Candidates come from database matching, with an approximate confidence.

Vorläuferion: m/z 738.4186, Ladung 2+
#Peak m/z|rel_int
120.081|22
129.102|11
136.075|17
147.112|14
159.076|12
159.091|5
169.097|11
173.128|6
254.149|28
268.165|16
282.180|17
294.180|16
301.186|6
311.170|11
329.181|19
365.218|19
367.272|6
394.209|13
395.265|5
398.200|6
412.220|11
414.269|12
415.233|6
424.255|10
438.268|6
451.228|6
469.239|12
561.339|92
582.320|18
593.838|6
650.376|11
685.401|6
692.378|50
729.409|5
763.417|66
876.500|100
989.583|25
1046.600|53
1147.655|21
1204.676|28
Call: ASLGTGILAMPVAFK
Confidence: very high, 99%
Molecular formula: C68H114N16O18S; Monoisotopic mass: 1474.8218 Da; Mass error: +0.6 ppm; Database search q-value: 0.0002; Residues the ladder does not order: A1-S2, P11-V12
Peak assignments: 147.112 (y1); 294.180 (y2); 365.218 (y3); 561.339 (y5); 692.378 (y6); 763.417 (y7); 876.500 (y8); 989.583 (y9); 1046.600 (y10); 1147.655 (y11); 1204.676 (y12); 159.076 (b2); 329.181 (b4); 129.102 (y1-H2O); 593.838 (y12-H2O++); 650.376 (y13-H2O++); 254.149 (b3-H2O); 311.170 (b4-H2O); 412.220 (b5-H2O); 469.239 (b6-H2O); 582.320 (b7-H2O); 301.186 (a4); 729.409 (p-H2O++); 268.165 (int(PVA)); 415.233 (int(PVAF)); 120.081 (imm F)

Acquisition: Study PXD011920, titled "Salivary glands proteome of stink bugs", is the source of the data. The sample: material: salivary glands (mature females); extract: soluble protein, trypsin digest. Enzymatic digestion was performed using trypsin. These spectra were measured on Q Exactive Plus.